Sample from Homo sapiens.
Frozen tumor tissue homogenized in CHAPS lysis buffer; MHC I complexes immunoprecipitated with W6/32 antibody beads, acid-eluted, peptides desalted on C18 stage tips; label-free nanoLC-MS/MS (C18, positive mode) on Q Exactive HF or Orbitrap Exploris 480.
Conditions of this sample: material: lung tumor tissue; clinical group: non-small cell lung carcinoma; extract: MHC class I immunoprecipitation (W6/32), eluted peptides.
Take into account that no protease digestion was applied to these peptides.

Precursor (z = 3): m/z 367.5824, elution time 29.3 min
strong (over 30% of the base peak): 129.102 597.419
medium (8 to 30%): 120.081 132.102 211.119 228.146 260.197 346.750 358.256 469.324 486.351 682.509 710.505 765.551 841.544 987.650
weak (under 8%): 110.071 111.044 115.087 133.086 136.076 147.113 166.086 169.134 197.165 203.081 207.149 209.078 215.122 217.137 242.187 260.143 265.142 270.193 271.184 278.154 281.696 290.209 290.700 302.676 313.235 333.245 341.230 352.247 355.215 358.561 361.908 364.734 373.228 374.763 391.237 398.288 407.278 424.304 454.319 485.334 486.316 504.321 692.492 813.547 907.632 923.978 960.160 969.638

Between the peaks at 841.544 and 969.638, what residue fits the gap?
The interval measures 128.094 and matches lysine (K), residue mass 128.095.

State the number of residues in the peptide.
It contains 9 residues.

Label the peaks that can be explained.
y1	132.102
y2	260.197
y3	391.237
y4	504.321
b2	228.146
b3	341.230
b4	469.324
b5	597.419
b6	710.505
b7	841.544
b8	969.638
y2-H2O	242.187
y3-H2O	373.228
b2-NH3	211.119
b5-H2O^2	290.209
b5-NH3^2	290.700
b6-H2O	692.492
b6-H2O^2	346.750
a3	313.235
a6	682.509
a7	813.547
parent-NH3^3	361.908
internal-RIK	398.288

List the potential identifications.
ARIKKIMKL
Estimated probability: 99%